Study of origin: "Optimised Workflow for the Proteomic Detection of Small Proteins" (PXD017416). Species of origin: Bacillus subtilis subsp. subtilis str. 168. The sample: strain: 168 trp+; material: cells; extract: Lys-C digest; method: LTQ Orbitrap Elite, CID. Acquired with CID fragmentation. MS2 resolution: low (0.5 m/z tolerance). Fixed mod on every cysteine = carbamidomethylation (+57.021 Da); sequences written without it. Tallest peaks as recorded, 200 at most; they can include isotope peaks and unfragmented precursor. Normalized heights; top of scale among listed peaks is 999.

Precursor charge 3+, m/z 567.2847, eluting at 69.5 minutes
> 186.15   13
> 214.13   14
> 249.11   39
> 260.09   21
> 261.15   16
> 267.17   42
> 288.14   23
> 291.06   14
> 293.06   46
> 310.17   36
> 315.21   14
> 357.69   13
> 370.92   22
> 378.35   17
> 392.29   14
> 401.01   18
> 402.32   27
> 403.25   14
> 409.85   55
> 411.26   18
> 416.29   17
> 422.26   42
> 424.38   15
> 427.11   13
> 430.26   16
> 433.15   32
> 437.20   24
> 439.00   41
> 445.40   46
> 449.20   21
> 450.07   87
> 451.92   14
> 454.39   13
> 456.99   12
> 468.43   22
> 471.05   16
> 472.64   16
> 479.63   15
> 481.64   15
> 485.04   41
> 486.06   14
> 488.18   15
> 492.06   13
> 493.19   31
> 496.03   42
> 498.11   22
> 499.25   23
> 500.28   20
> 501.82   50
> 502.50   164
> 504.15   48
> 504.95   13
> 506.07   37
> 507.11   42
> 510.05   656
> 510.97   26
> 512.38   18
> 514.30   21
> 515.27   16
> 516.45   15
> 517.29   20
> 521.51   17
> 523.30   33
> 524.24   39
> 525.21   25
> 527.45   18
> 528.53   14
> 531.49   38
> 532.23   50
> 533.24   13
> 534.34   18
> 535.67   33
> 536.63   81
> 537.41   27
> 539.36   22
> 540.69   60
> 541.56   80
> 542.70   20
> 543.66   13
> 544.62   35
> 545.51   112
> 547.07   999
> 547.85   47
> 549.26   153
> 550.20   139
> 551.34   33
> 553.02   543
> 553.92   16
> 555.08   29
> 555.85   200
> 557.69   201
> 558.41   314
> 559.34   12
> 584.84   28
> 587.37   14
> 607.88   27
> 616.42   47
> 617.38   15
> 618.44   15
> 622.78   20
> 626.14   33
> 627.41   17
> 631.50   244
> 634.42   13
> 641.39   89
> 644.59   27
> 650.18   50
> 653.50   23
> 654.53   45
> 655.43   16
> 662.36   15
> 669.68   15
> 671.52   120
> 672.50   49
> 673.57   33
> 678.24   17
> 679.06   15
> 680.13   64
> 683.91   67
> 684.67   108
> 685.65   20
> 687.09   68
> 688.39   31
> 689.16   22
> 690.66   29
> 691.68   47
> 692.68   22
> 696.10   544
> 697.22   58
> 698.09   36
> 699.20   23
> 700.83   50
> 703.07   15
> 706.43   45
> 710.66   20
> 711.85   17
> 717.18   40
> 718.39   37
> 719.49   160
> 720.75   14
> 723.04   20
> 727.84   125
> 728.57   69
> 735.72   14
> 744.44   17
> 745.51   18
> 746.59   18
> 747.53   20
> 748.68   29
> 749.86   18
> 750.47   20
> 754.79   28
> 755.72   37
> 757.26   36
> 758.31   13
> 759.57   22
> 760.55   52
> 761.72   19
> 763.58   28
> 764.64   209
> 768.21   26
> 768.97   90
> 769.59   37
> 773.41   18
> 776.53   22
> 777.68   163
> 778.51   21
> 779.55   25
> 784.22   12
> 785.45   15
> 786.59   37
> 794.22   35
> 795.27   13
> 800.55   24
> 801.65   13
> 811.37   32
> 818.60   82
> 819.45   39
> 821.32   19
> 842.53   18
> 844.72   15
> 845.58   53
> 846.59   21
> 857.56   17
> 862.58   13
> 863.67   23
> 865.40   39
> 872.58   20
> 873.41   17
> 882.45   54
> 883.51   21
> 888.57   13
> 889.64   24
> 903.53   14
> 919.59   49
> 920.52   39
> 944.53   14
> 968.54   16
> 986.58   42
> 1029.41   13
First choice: [Carbamyl]-EHEEENAFLRVGVK (very likely, 90%)
Modifications: carbamylation on the N-terminus
Calculated mass: 1698.8325 Da
Bond coverage: 11 of 13
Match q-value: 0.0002
Taxon: Bacillus subtilis
Neutral mass: 1698.832 Da
Residues the ladder does not order: V11-G12
Peaks accounted for: 310.17 b2, 402.32 y4, 502.50 y9++, 510.05 y13+++, 558.41 y5, 559.34 y5 M+1, 631.50 y11++, 671.52 y6, 672.50 y6 M+1, 696.10 y12++, 727.84 b12++, 764.64 y13++, 777.68 b13++, 811.37 b6, 818.60 y7, 819.45 y7 M+1, 882.45 b7, 883.51 b7 M+1, 889.64 y8